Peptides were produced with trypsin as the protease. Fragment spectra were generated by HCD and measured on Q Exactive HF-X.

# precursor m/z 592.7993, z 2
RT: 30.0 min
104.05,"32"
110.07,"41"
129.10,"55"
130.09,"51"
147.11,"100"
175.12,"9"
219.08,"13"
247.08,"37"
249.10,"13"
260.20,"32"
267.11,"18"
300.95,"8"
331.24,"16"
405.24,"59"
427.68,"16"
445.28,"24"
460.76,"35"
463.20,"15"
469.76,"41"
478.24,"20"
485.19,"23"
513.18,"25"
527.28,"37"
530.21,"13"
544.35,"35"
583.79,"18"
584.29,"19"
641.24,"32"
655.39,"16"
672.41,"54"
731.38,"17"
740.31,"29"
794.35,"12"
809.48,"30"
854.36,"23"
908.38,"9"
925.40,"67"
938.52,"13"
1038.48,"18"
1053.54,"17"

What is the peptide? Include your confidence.
1) MDEHQVNALK, secure

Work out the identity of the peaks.
147.11  y1+
260.20  y2+
331.24  y3+
445.28  y4+
544.35  y5+
672.41  y6+
809.48  y7+
405.24  y7++
938.52  y8+
469.76  y8++
1053.54  y9+
527.28  y9++
247.08  b2+
513.18  b4+
641.24  b5+
740.31  b6+
854.36  b7+
427.68  b7++
925.40  b8+
463.20  b8++
1038.48  b9+
129.10  y1-H2O+
130.09  y1-NH3+
655.39  y6-NH3+
460.76  y8-H2O++
219.08  a2+
485.19  a4+
583.79  p-H2O++
584.29  p-NH3++
249.10  EH-H2O internal
267.11  EH internal
104.05  imm. M
110.07  imm. H

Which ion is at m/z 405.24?
That's y7++ at m/z 405.24, in other words the last 7 residues (HQVNALK), charge 2+.

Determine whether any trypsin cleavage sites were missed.
No.

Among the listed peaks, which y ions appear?
y1, y2, y3, y4, y5, y6, y7, y8 and y9.